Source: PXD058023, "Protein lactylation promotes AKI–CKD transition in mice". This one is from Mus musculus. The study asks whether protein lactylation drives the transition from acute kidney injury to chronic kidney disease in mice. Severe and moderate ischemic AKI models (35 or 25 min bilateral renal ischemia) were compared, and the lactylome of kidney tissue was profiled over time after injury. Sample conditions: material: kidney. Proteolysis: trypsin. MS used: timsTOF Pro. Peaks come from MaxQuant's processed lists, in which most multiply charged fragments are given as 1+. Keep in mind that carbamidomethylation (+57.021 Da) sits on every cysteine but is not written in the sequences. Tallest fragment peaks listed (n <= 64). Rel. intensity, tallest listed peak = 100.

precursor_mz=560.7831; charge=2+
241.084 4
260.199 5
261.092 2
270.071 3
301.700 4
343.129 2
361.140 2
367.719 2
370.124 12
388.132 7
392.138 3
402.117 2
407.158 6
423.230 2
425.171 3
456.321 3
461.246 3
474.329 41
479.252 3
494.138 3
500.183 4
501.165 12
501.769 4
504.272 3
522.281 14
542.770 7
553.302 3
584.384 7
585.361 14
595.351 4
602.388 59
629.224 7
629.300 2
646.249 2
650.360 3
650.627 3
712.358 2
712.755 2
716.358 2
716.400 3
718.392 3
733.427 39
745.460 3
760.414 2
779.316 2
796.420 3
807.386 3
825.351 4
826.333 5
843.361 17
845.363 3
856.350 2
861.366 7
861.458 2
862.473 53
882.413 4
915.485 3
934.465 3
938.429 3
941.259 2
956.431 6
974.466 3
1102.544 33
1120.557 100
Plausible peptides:
* EEEMQK(hib)IK - high, 90%
PTMs: hydroxyisobutyrylation on K6
Calculated monoisotopic mass: 1119.5482 Da
Precursor error: +3.1 ppm
Matched intensity: 70%
Cleavages seen: 6 of 7
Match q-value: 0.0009
Source protein: Myosin-11 (Myh11, Q69ZX3)
Neutral mass: 1119.552 Da
Order not shown by the fragments: none
Fragment assignments: 260.199 is y2, 474.329 is y3, 602.388 is y4, 301.700 is y4 2+, 733.427 is y5, 862.473 is y6, 388.132 is b3, 861.366 is b6, 974.466 is b7, 456.321 is y3-H2O, 585.361 is y4-NH3, 716.400 is y5-NH3, 423.230 is y6-NH3 2+, 241.084 is b2-H2O, 370.124 is b3-H2O, 501.165 is b4-H2O, 629.224 is b5-H2O, 843.361 is b6-H2O, 956.431 is b7-H2O, 1120.557 is precursor, 261.092 is int. EM